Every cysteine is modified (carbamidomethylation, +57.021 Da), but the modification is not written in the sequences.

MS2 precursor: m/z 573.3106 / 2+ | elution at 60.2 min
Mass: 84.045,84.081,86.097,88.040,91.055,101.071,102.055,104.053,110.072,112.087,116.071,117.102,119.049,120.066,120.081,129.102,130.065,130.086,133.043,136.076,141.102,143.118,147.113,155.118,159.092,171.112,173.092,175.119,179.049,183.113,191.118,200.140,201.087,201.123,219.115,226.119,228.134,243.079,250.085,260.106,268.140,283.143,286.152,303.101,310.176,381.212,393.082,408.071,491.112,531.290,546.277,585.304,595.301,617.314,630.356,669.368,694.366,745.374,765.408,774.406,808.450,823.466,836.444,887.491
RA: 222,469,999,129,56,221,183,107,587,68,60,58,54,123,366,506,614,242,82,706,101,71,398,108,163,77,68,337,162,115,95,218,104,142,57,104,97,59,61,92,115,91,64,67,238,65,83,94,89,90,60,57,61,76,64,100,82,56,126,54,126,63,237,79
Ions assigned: 147.113 = y1 +K | 310.176 = y2 +Y | 381.212 = y3 +A | 268.140 = b2 +[Gln->pyro-Glu]-QR | 595.301 = b5 +VPM | 694.366 = b6 +V | 765.408 = b7 +A | 836.444 = b8 +A | 129.102 = y1-18 | 130.086 = y1-17 | 84.045 = a1 | 808.450 = a8 | 84.081 = immonium K-17 | 101.071 = immonium Q | 104.053 = immonium M | 112.087 = immonium R-17 | 136.076 = immonium Y
Match: [Gln->pyro-Glu]-QRVPMVAAYK
Confidence: very high, 99%
Calculated mass: 1144.6063 Da
Precursor mass error: +0.3 ppm
Matched intensity: 37%
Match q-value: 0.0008
Order not fixed by the main ion series: Q1-R2, V3-M5

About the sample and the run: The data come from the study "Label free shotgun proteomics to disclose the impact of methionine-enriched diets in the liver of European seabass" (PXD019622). Sample: Dicentrarchus labrax. Recorded for this sample: material: liver; time: 85 days of feeding. Peptides were generated by digestion with trypsin. Instrument = Q Exactive.